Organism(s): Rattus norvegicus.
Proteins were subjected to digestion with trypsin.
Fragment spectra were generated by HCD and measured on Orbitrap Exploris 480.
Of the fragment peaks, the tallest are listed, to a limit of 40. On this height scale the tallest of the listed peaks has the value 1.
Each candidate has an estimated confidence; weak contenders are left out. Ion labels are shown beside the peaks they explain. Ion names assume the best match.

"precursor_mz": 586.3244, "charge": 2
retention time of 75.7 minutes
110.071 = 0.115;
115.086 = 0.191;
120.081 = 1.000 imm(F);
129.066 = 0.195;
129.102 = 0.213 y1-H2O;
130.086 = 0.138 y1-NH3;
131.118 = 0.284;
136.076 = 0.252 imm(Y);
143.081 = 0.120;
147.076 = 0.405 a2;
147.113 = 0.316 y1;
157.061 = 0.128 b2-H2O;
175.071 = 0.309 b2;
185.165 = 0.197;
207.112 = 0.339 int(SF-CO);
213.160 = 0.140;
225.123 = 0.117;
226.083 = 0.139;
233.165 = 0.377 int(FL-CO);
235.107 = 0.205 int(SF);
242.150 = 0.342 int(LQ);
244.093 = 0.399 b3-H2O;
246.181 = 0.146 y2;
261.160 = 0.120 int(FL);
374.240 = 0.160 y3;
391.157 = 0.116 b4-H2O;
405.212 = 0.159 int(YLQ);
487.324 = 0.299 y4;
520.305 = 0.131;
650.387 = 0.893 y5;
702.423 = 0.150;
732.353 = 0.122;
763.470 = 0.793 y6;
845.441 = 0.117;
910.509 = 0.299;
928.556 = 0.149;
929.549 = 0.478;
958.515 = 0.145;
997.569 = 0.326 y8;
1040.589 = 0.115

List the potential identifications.
SSSFLYLQVK
Probability correct: 0.99

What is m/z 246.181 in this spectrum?
m/z 246.181 is due to y2, that is, the last 2 residues (VK), charge 1+.

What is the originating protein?
Protein HTATIP2 (Htatip2, B0BNF8), residues 138 to 147.